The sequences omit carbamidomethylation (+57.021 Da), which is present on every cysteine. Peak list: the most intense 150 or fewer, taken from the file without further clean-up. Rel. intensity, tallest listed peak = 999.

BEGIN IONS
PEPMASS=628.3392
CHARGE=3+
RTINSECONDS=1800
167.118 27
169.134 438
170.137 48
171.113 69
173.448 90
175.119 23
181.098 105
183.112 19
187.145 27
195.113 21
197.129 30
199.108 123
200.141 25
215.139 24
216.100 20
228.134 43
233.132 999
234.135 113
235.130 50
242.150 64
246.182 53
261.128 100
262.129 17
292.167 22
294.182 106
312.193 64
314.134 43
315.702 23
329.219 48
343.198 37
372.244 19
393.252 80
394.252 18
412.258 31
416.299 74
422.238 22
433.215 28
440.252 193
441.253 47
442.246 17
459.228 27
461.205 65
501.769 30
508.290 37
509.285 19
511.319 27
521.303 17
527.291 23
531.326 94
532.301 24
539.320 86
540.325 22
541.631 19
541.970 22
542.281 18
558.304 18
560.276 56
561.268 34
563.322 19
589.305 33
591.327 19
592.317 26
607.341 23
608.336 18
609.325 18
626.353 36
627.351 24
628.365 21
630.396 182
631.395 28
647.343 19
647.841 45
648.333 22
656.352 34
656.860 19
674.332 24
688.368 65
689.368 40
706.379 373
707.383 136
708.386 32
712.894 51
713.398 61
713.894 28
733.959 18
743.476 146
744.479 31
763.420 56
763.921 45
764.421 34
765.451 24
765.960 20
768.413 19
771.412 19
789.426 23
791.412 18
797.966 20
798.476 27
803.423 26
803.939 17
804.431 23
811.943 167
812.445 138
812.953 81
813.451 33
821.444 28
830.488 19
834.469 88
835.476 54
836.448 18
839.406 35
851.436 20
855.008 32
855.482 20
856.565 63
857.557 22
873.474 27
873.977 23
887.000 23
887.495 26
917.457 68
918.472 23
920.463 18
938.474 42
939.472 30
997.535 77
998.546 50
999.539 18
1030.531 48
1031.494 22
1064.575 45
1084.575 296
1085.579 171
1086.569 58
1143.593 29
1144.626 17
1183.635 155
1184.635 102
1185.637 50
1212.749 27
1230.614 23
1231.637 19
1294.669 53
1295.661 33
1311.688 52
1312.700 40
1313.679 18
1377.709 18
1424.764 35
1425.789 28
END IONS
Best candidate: M[+15.9949]LPTLQVSYKPTDFVK
Estimated confidence: confident
Modifications: oxidation on M1; Calculated mass: 1881.9910 Da; Bond coverage: 13 of 15; Source protein: Major outer membrane protein (HMPREF0397_1003, D5RCR8); Residues: 316-331
Peaks accounted for:
int. PT-CO: 171.113
int. PT-H2O: 181.098
int. TL-CO: 187.145
y3^2: 197.129
int. PT: 199.108
int. QV-CO: 200.141
int. TL: 215.139
int. QV: 228.134
a2: 233.132
a2+i: 234.135
int. LQ: 242.150
y2: 246.182
b2: 261.128
b2+i: 262.129
int. YK: 292.167
b3-CH4SO: 294.182
int. LPT: 312.193
int. PTD: 314.134
int. TLQ: 343.198
y3: 393.252
y3+i: 394.252
int. PTLQ: 440.252
int. PTLQ+i: 441.253
b4: 459.228
int. PTDF: 461.205
int. PTLQV: 539.320
int. PTLQV+i: 540.325
y14^3: 541.631
y14^3+i: 541.970
int. PTDFV: 560.276
y10^2: 592.317
y5: 609.325
int. PTLQVS: 626.353
int. PTLQVS+i: 627.351
y11-H2O^2: 647.343
y11-NH3^2: 647.841
y11^2: 656.352
b12^2: 688.368
y6: 706.379
y6+i: 707.383
y6+2i: 708.386
y12^2: 712.894
y12^2+i: 713.398
y12^2+2i: 713.894
y13^2: 763.420
y13^2+i: 763.921
y13^2+2i: 764.421
y14-NH3^2: 803.423
y14^2: 811.943
y14^2+i: 812.445
y14^2+2i: 812.953
y14^2+3i: 813.451
y7: 834.469
y7+i: 835.476
y8: 997.535
y8+i: 998.546
y9: 1084.575
y9+i: 1085.579
y10: 1183.635
y10+i: 1184.635
y10+2i: 1185.637
y11-NH3: 1294.669
y11: 1311.688
y11+i: 1312.700
y12: 1424.764

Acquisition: Sample from Fusobacterium nucleatum subsp. nucleatum ATCC 23726. The sample: strain: ATCC 23726. The peptides come from proteins digested with trypsin. Fragmentation: HCD; instrument: Orbitrap Fusion.